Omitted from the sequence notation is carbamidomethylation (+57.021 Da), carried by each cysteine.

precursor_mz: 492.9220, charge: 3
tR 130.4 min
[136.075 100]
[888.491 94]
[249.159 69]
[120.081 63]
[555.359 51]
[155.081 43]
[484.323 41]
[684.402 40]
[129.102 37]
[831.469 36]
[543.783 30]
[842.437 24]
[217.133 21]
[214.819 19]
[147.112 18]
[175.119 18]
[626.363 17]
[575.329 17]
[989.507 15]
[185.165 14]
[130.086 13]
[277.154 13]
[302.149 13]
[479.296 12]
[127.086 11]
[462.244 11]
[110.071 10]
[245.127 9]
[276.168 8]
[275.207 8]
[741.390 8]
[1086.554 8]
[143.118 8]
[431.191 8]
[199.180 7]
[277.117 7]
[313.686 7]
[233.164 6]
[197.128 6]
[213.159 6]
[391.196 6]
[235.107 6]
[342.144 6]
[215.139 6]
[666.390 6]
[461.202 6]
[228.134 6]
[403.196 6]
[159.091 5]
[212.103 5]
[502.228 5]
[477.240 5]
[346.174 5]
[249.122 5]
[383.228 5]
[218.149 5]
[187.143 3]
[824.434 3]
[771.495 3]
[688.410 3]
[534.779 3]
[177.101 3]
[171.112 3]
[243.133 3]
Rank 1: YINPFTDFGFKK, 99%
Elemental formula: C73H101N15O18
Calculated mass: 1475.7449 Da
Precursor error: -0.5 ppm
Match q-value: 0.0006
Observed mass: 1475.744 Da
Residues whose order the peaks leave open: Y1-I2, G9-F10
What each peak is: 120.081 -> imm. F, 129.102 -> y1-H2O, 130.086 -> y1-NH3, 136.075 -> imm. Y, 147.112 -> y1, 249.159 -> a2, 275.207 -> y2, 277.154 -> b2, 313.686 -> y5^2+, 346.174 -> int PFT, 391.196 -> b3, 461.202 -> int PFTD, 479.296 -> y4, 534.779 -> y9-H2O^2+, 543.783 -> y9^2+, 626.363 -> y5, 741.390 -> y6, 824.434 -> y7-H2O, 842.437 -> y7, 989.507 -> y8, 1086.554 -> y9

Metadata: Experimental condition: organism: microbial mat metagenome (Epsilon- and Gammaproteobacteria); material: filamentous microbial biofilm; setting: shallow-water marine gas vent, about 3 m depth; extract: total protein, Laemmli buffer and urea, in-gel trypsin digest; method: label-free nanoLC-MS/MS, C18, Q Exactive HF, data-dependent acquisition. Digestion of the proteins employed trypsin.